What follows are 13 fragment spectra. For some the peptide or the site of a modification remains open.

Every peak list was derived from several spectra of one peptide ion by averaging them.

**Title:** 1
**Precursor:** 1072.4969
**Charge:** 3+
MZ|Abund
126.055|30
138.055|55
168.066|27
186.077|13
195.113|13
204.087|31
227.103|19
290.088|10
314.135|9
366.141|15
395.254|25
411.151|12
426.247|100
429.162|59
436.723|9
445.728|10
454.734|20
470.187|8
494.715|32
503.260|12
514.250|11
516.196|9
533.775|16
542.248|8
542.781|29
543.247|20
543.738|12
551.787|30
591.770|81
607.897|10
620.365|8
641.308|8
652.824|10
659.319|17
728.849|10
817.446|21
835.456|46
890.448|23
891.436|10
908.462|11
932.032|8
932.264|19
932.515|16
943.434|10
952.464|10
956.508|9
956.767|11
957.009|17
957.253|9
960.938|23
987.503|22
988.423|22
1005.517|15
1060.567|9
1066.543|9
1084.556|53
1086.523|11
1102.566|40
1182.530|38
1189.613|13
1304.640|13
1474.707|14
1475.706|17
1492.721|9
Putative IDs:
1. (itraq4)-IHPQSQPQEDTSPESDIPPPPNSS(ph)PPGR	80%
2. (itraq4)-IHPQSQPQEDTSPESDIPPPPNS(ph)SPPGR	10%
Ion assignments under the best match:
195.113: internal PP
227.103: internal PE
314.135: internal SPE
395.254: b2
426.247: y4
429.162: internal PESD
445.728: y9-H3PO4++
470.187: internal PQED
494.715: y9++
503.260: internal PPPPN
542.248: internal PESDI
542.781: y11-H3PO4++
543.247: y10++
591.770: y11++
620.365: b4
652.824: b10++
817.446: b6-H2O
835.456: b6
890.448: y9-H3PO4
891.436: y9-H3PO4 13C
932.515: b7
960.938: b16++
987.503: y10-H3PO4
988.423: y9
1060.567: b8
1084.556: y11-H3PO4
1182.530: y11
1189.613: b9
1304.640: b10
1474.707: b12-H2O
1475.706: b12-NH3
1492.721: b12

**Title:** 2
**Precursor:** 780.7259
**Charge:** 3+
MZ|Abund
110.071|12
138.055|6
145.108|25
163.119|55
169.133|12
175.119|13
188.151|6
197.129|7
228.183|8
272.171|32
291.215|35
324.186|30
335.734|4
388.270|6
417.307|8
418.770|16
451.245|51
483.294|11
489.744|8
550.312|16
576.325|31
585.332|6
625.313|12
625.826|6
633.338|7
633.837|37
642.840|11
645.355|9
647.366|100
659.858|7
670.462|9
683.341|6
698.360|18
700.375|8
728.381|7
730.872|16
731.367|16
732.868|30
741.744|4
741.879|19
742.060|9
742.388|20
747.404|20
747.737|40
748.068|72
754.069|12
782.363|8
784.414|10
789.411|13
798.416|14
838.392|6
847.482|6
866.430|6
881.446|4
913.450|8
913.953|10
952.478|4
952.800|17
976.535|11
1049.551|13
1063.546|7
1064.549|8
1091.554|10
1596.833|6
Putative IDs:
1. (itraq4)-K(itraq4)PRPS(ph)EADDESLPVC(cam)K(itraq4)	99%
Share of listed intensity explained: 58%
Ion assignments:
145.108: intact tag
169.133: internal PV-CO
197.129: internal PV
291.215: y1
324.186: y4++
335.734: b3++
417.307: b1
418.770: b5-H3PO4++
451.245: y2
483.294: b6-H3PO4++
550.312: y3
576.325: b8-H3PO4++
625.313: b8++
633.837: b9-H3PO4++
647.366: y4
670.462: b3
698.360: b10-H3PO4++
741.879: b11-H3PO4++
742.388: b11-H3PO4++ 13C
748.068: p-H3PO4+++
798.416: b12-H3PO4++
838.392: b12-H2O++
847.482: y6
913.450: y15-H3PO4++
913.953: y15-H3PO4++ 13C
976.535: y7
1063.546: b6
1064.549: b6 13C
1091.554: y8

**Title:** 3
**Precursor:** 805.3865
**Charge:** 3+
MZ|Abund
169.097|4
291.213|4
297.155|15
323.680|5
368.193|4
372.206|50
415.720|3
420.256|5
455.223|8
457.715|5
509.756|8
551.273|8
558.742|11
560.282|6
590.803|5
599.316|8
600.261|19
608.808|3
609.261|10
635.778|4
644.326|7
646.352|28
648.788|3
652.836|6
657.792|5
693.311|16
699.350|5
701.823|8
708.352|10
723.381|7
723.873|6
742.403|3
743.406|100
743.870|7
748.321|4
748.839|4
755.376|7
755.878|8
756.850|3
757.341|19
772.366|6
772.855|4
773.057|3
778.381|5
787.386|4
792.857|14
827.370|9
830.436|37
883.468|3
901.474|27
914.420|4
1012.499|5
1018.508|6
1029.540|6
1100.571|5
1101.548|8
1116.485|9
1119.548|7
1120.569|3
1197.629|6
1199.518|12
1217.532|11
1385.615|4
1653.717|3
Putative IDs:
1. (itraq4)-K(itraq4)SS(ph)QDSDTPAQASPPEEK(itraq4)	65%
2. (itraq4)-K(itraq4)S(ph)SQDSDTPAQASPPEEK(itraq4)	35%
Ion assignments under the best match:
169.097: internal PA
291.213: y1
297.155: internal PAQ
323.680: y4++
368.193: internal PAQA
372.206: y5++
415.720: y6++
420.256: y2
455.223: internal PAQAS
457.715: b5++
509.756: b7-H3PO4++
558.742: b7++
560.282: b8-H3PO4++
590.803: y10-NH3++
599.316: y10++
600.261: b8-H2O++
608.808: b9-H3PO4++
609.261: b8++
644.326: b10-H3PO4++
646.352: y4
648.788: b9-H2O++
657.792: b9++
693.311: b10++
708.352: b11-H3PO4++
743.406: y5
743.870: b12-H3PO4++
757.341: b11++
787.386: b13-H3PO4++
792.857: b12++
827.370: b13-H2O++
830.436: y6
883.468: y7-H2O
901.474: y7
914.420: b5
1012.499: y8-NH3
1018.508: b7-H3PO4
1029.540: y8
1100.571: y9
1116.485: b7
1119.548: b8-H3PO4
1120.569: b8-H3PO4 13C
1197.629: y10
1199.518: b8-H2O
1217.532: b8
1385.615: b10
1653.717: b13-H2O

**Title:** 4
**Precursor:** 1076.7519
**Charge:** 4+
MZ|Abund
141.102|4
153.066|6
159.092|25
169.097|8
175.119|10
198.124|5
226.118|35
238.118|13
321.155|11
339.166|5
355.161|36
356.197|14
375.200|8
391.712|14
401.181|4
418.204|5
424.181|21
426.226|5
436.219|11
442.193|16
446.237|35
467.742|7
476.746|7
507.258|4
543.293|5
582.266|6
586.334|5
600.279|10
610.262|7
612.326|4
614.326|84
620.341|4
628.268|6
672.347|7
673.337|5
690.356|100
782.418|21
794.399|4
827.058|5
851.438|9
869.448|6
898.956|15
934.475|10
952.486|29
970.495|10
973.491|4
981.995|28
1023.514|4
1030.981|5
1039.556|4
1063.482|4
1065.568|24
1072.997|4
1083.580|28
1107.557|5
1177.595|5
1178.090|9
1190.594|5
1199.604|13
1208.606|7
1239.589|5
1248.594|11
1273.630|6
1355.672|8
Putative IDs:
1. (itraq4)-TEAPAPASTIPQESWPGPTT(ph)PS(ph)PTSRPPWAVDPAFAER	55%
2. (itraq4)-TEAPAPASTIPQES(ph)WPGPTTPS(ph)PTSRPPWAVDPAFAER	25%
3. (itraq4)-TEAPAPASTIPQESWPGPT(ph)TPS(ph)PTSRPPWAVDPAFAER	5%
Ion assignments under the best match:
141.102: internal AP-CO
159.092: immonium W
169.097: internal AP
175.119: y1
198.124: internal PQ-CO
226.118: internal PQ
355.161: internal PQE
375.200: b2
442.193: internal PQES
446.237: b3
543.293: b4
586.334: a5
614.326: b5
628.268: internal PQESW
672.347: y6-H2O
690.356: y6
782.418: b7
851.438: b8-H2O
869.448: b8
898.956: y16++
952.486: b9-H2O
970.495: b9
981.995: y18-H3PO4++
1030.981: y18++
1065.568: b10-H2O
1083.580: b10
1248.594: y23-H3PO4++
1355.672: y12

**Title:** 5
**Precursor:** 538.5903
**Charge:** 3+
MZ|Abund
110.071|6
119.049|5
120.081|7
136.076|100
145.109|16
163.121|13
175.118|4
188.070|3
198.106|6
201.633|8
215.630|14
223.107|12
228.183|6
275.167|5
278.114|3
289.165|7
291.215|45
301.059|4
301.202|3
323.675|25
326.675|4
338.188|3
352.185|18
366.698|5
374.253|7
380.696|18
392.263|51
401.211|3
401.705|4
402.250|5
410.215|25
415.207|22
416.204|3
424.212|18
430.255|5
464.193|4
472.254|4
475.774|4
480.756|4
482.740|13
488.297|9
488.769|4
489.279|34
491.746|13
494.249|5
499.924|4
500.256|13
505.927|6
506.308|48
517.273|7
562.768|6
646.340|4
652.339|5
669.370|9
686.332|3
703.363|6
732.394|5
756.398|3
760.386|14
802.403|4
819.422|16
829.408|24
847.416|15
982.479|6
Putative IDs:
1. (itraq4)-REFS(ph)GGSYNTK(itraq4)	99%
Share of listed intensity explained: 65%
Ion assignments:
120.081: immonium F
136.076: immonium Y
145.109: intact tag
215.630: b2++
278.114: internal YN
289.165: b3++
291.215: y1
323.675: b4-H3PO4++
326.675: y4-NH3++
352.185: b5-H3PO4++
374.253: y2-H2O
380.696: b6-H3PO4++
392.263: y2
424.212: b7-H3PO4++
430.255: b2
464.193: b7-H2O++
488.297: y3-H2O
489.279: y3-NH3
505.927: p-H3PO4+++
506.308: y3
562.768: b9-H3PO4++
646.340: b4-H3PO4
652.339: y4-NH3
669.370: y4
703.363: b5-H3PO4
756.398: y5
760.386: b6-H3PO4
847.416: b7-H3PO4

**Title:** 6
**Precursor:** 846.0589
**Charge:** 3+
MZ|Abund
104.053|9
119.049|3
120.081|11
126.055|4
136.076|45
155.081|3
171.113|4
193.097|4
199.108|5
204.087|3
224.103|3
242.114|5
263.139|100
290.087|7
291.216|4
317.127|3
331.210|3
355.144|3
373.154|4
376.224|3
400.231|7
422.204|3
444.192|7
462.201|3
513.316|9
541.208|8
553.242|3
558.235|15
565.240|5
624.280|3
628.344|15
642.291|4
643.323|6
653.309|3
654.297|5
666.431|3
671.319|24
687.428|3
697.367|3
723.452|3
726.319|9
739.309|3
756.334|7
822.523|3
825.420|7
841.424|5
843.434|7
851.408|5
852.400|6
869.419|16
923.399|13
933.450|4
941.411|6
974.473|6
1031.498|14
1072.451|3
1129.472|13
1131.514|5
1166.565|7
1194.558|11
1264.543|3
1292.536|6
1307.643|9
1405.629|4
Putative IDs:
1. (itraq4)-SVS(ph)LDSQMGYLPTPGSMANLPF	98%
Share of listed intensity explained: 68%
Ion assignments:
104.053: immonium M
120.081: immonium F
136.076: immonium Y
155.081: internal PG
171.113: internal PT-CO
199.108: internal PT
224.103: internal PGS-H2O
242.114: internal PGS
263.139: y2
317.127: internal QMG
331.210: b2
373.154: internal PGSM
376.224: y3
400.231: b3-H3PO4
444.192: internal PGSMA
513.316: b4-H3PO4
558.235: internal PGSMAN
628.344: b5-H3PO4
726.319: b5
843.434: b7-H3PO4
923.399: b7-H2O
933.450: y9
941.411: b7
974.473: b8-H3PO4
1031.498: b9-H3PO4
1072.451: b8
1129.472: b9
1194.558: b10-H3PO4
1264.543: a10
1292.536: b10
1307.643: b11-H3PO4
1405.629: b11

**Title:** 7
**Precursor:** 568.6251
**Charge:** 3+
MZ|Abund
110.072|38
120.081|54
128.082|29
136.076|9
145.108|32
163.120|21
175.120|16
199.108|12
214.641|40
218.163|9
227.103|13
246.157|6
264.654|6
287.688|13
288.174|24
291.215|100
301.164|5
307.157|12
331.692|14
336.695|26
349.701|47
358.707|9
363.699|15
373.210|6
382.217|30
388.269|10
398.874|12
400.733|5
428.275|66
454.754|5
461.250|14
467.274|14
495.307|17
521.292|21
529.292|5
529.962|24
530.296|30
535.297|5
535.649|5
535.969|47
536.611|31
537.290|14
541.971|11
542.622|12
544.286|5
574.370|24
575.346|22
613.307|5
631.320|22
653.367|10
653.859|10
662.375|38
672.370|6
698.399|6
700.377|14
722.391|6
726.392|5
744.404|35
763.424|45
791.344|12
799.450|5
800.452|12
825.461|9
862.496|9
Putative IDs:
1. (itraq4)-TTNTS(ph)LVTSFHK(itraq4)	60%
2. (itraq4)-TTNT(ph)SLVTSFHK(itraq4)	35%
Ion assignments under the best match:
110.072: immonium H
120.081: immonium F
145.108: intact tag
214.641: y2++
218.163: a1
246.157: b1
288.174: y3++
291.215: y1
331.692: y4++
373.210: y5-H2O++
382.217: y5++
428.275: y2
461.250: b3
535.969: p-H3PO4+++
544.286: b4-H2O
575.346: y3
613.307: y9-H2O++
631.320: b5-H3PO4
662.375: y4
744.404: b6-H3PO4
763.424: y5
862.496: y6

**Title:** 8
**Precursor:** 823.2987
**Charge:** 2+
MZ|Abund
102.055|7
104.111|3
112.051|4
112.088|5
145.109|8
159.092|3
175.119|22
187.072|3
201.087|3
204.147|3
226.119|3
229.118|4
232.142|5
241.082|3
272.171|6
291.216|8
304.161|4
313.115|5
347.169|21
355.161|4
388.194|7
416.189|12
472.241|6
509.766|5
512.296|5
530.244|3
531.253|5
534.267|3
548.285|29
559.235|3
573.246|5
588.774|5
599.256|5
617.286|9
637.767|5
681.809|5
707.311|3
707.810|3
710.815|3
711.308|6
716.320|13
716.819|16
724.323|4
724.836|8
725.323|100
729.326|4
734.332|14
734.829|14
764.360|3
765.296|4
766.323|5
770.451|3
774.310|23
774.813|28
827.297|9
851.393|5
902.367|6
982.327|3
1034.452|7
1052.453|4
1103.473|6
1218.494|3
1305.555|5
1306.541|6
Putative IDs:
1. (itraq4)-SDS(ph)GGS(ph)SSEPFER	80%
2. (itraq4)-SDS(ph)GGSS(ph)SEPFER	15%
Ion assignments under the best match:
102.055: immonium E
112.088: immonium R-NH3
145.109: intact tag
175.119: y1
204.147: a1
232.142: b1
304.161: y2
347.169: b2
416.189: b3-H3PO4
531.253: y4-NH3
548.285: y4
764.360: y6
774.310: p-H3PO4++
774.813: p-H3PO4++ 13C
851.393: y7
1034.452: y10-H3PO4

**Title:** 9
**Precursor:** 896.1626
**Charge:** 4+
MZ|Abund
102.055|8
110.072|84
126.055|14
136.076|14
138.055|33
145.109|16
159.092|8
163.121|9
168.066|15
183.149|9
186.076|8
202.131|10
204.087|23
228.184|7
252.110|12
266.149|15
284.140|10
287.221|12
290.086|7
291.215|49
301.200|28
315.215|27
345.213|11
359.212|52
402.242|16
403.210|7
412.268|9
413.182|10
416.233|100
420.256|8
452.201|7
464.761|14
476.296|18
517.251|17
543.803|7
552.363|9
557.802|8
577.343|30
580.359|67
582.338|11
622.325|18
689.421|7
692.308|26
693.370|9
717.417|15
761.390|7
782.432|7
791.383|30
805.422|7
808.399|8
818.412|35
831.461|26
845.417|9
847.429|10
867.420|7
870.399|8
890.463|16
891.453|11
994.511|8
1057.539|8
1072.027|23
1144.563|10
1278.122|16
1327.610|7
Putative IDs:
1. (itraq4)-GLPPAHNPWEPK(itraq4)PDWAC(cam)S(ph)GSLGS(ph)DTGQK(itraq4)	50%
2. (itraq4)-GLPPAHNPWEPK(itraq4)PDWAC(cam)SGS(ph)LGS(ph)DTGQK(itraq4)	45%
Ion assignments under the best match:
102.055: immonium E
110.072: immonium H
145.109: intact tag
159.092: immonium W
202.131: b1
252.110: internal HN
266.149: internal PPA
284.140: internal PW
287.221: a2
291.215: y1
315.215: b2
359.212: b6++
403.210: internal PPAH
412.268: b3
413.182: internal PWE
416.233: b7++
464.761: b8++
476.296: y3
517.251: internal PPAHN
552.363: a5
557.802: b9++
577.343: y4
580.359: b5
582.338: internal PK(itraq4)PD
622.325: b10++
689.421: a6
717.417: b6
761.390: y6-H3PO4
782.432: internal PWEPK(itraq4)
818.412: y7-H3PO4
831.461: b7

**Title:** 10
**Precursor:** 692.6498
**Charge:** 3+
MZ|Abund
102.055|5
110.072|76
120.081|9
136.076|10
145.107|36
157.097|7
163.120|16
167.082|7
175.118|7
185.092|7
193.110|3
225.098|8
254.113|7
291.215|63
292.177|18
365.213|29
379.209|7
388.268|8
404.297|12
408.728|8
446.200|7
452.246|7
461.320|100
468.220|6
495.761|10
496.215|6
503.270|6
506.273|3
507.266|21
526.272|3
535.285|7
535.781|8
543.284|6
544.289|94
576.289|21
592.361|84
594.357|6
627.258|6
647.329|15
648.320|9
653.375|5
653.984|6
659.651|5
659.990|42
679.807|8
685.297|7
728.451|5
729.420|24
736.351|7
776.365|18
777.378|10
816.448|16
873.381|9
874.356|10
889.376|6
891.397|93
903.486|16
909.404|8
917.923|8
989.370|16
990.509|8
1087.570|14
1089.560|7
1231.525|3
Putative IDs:
1. (itraq4)-FSQS(ph)AEDPSSSHMGIK(itraq4)	99%
Share of listed intensity explained: 84%
Ion assignments:
102.055: immonium E
110.072: immonium H
120.081: immonium F
145.107: intact tag
157.097: internal PS-CO
167.082: internal PS-H2O
185.092: internal PS
225.098: internal SH
291.215: y1
292.177: b1
365.213: y5++
379.209: b2
404.297: y2
408.728: y6++
452.246: y7++
461.320: y3
495.761: y8++
496.215: internal PSSSH
507.266: b3
535.285: y9-H2O++
535.781: y9-NH3++
544.289: y9++
576.289: b4-H3PO4
592.361: y4
627.258: internal PSSSHM
647.329: b5-H3PO4
659.990: p-H3PO4+++
729.420: y5
736.351: y13-H3PO4++
776.365: b6-H3PO4
777.378: b6-H3PO4 13C
816.448: y6
874.356: b6
891.397: b7-H3PO4
903.486: y7
989.370: b7
990.509: y8
1087.570: y9

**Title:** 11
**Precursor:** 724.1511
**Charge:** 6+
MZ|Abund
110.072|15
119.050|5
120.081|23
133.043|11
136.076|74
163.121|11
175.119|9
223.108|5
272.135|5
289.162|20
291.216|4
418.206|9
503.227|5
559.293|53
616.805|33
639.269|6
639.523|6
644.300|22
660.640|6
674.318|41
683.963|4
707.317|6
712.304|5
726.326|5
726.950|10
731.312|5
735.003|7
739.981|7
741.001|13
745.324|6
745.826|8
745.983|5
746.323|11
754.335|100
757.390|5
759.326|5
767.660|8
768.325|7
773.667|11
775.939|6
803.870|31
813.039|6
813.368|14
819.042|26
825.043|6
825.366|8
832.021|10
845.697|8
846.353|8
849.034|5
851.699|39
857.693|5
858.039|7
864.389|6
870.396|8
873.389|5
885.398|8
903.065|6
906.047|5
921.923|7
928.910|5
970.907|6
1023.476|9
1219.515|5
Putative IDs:
1. (itraq4)-S(ph)SEERRDSIESSSHEHGTTFSYVC(cam)DDGFRIPEENR	35%
2. (itraq4)-SS(ph)EERRDSIESSSHEHGTTFSYVC(cam)DDGFRIPEENR	30%
3. (itraq4)-SSEERRDS(ph)IESSSHEHGTTFSYVC(cam)DDGFRIPEENR	15%
4. (itraq4)-SSEERRDSIESS(ph)SHEHGTTFSYVC(cam)DDGFRIPEENR	5%
Ion assignments under the best match:
110.072: immonium H
120.081: immonium F
133.043: immonium C(cam)
136.076: immonium Y
175.119: y1
272.135: y2-NH3
289.162: y2
418.206: y3
503.227: y12+++
559.293: y9++
616.805: y10++
644.300: y5
674.318: y11++
707.317: b10++
712.304: b17+++
745.826: y12-NH3++
745.983: b18+++
746.323: b18+++ 13C
754.335: y12++
757.390: y6
803.870: y13++
857.693: b21+++
858.039: b21+++ 13C
885.398: y14++
921.923: b15-H3PO4++
928.910: y15++
970.907: b15++

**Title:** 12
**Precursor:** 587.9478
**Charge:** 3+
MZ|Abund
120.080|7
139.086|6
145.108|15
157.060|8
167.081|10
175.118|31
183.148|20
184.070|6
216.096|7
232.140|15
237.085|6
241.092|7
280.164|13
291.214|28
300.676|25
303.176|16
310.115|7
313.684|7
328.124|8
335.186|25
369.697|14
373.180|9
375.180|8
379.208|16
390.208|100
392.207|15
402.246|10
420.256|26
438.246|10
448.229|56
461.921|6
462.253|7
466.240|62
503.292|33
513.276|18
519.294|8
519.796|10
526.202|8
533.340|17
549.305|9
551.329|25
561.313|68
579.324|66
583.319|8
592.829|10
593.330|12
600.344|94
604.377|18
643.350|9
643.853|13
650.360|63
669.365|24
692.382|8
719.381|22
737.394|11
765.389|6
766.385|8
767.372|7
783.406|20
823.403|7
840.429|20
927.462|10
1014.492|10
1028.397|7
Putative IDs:
1. (itraq4)-SFSLASSGNS(ph)PISQR	99%
Share of listed intensity explained: 70%
Ion assignments:
120.080: immonium F
145.108: intact tag
175.118: y1
216.096: internal SQ
232.140: b1
300.676: y5++
303.176: y2
335.186: y6-H3PO4++
373.180: y3-NH3
379.208: b2
390.208: y3
392.207: y7-H3PO4++
438.246: a3
448.229: b3-H2O
466.240: b3
503.292: y4
551.329: a4
561.313: b4-H2O
579.324: b4
583.319: y5-NH3
600.344: y5
650.360: b5
669.365: y6-H3PO4
719.381: b6-H2O
737.394: b6
783.406: y7-H3PO4
840.429: y8-H3PO4
927.462: y9-H3PO4
1014.492: y10-H3PO4

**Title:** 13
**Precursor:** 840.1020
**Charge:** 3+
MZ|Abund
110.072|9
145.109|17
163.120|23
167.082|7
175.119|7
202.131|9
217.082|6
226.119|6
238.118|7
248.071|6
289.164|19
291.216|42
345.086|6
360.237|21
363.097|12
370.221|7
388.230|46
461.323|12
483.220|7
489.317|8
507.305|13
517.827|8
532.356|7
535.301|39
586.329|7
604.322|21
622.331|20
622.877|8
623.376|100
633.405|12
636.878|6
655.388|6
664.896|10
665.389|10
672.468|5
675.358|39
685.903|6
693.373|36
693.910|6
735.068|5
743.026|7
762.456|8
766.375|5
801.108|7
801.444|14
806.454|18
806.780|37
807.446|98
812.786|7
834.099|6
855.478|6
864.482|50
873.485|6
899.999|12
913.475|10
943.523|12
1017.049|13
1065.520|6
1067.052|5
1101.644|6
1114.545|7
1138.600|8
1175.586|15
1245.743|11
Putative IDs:
1. (itraq4)-GSVFSAPSASGT(ph)PNK(itraq4)ETAGLK(itraq4)	55%
2. (itraq4)-GSVFSAPS(ph)ASGTPNK(itraq4)ETAGLK(itraq4)	25%
3. (itraq4)-GSVFSAPSAS(ph)GTPNK(itraq4)ETAGLK(itraq4)	15%
Ion assignments under the best match:
145.109: intact tag
202.131: b1
289.164: b2
291.216: y1
360.237: a3
370.221: b3-H2O
388.230: b3
461.323: y3
507.305: a4
517.827: y7++
532.356: y4
535.301: b4
604.322: b5-H2O
622.331: b5
623.376: y9++
633.405: y5
664.896: y10-H3PO4++
665.389: y10-H3PO4++ 13C
675.358: b6-H2O
693.373: b6
762.456: y6
807.446: p-H3PO4+++
834.099: p-H2O+++
864.482: y15-H3PO4++
899.999: y16-H3PO4++
913.475: y15++
943.523: y17-H3PO4++
1017.049: y18-H3PO4++
1114.545: b20++
1175.586: b12-H3PO4
1245.743: y9

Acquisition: organism=Mus musculus. The spectra were recorded with HCD fragmentation.